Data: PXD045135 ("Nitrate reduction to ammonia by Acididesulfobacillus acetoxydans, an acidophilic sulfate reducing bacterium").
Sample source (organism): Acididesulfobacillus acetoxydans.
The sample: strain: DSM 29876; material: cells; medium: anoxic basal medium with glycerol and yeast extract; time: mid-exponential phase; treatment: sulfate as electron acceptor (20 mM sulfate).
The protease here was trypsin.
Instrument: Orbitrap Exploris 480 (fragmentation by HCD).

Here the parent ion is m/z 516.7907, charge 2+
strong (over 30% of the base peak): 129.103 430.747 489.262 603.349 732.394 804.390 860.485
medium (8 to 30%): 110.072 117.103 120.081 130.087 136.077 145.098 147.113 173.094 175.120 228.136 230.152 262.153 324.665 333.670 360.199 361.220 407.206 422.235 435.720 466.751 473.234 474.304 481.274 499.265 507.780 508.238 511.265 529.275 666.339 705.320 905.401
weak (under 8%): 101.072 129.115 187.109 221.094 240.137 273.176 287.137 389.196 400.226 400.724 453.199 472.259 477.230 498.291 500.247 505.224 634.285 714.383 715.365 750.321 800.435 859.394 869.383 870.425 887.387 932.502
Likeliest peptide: ATKEEIVSR 0.99
Formula: C43H77N13O16
Monoisotopic mass: 1031.5611 Da
Intensity explained: 39%
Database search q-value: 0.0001
Species: Acididesulfobacillus acetoxydans
Measured neutral mass: 1031.567 Da
Residues the ladder does not order: none
Explained peaks:
m/z 129.115: imm. R
m/z 145.098: a2
m/z 173.094: b2
m/z 175.120: y1
m/z 262.153: y2
m/z 361.220: y3
m/z 422.235: y7-17^2+
m/z 430.747: y7^2+
m/z 472.259: y8-18^2+
m/z 474.304: y4
m/z 481.274: y8^2+
m/z 507.780: prec-18^2+
m/z 603.349: y5
m/z 714.383: y6-18
m/z 715.365: y6-17
m/z 732.394: y6
m/z 860.485: y7